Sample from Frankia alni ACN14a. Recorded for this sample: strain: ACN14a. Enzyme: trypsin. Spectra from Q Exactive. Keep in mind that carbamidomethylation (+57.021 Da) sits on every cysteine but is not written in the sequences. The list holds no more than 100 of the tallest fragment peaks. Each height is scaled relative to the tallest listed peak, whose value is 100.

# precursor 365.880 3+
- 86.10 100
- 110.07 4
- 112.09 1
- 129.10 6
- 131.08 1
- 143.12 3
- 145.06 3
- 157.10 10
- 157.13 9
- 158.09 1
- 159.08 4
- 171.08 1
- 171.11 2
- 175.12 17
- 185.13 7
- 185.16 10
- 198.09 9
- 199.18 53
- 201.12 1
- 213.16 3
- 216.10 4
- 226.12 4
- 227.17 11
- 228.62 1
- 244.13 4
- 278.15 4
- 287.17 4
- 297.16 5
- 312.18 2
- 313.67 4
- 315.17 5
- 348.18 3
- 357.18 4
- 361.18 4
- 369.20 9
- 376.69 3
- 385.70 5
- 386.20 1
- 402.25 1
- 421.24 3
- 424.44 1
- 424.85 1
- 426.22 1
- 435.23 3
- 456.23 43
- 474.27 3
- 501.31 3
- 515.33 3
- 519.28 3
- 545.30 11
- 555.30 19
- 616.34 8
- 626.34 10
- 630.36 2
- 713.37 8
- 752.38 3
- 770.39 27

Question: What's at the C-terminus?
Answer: Arginine, written R.

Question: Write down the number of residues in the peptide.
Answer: 11 residues.

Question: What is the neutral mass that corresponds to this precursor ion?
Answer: 1094.618 Da, the result of (m/z minus 1.00728) times 3.

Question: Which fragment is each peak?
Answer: 86.10 L/I immonium | 110.07 H immonium | 112.09 R-NH3 immonium | 129.10 int(VG-CO) | 131.08 int(SA-CO) | 143.12 int(AV-CO) | 145.06 int(GS) | 157.10 int(VG) | 158.09 y1-NH3 | 159.08 int(SA) | 171.11 int(AV) | 175.12 y1 | 185.16 int(IV-CO) | 198.09 int(GSA-H2O) | 199.18 a2 | 213.16 int(IV) | 216.10 int(GSA) | 226.12 int(VGS-H2O) | 227.17 b2 | 228.62 y4^2+ | 244.13 int(VGS) | 278.15 y5^2+ | 312.18 y2 | 313.67 y6^2+ | 315.17 int(VGSA) | 348.18 y7-H2O^2+ | 357.18 y7^2+ | 369.20 y3 | 376.69 y8-H2O^2+ | 385.70 y8^2+ | 426.22 y9-H2O^2+ | 435.23 y9^2+ | 456.23 y4 | 555.30 y5 | 626.34 y6 | 713.37 y7 | 752.38 y8-H2O | 770.39 y8

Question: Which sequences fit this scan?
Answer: LIVGSAVSGHR
Confidence in the match: firm, 99%
Other candidates: none close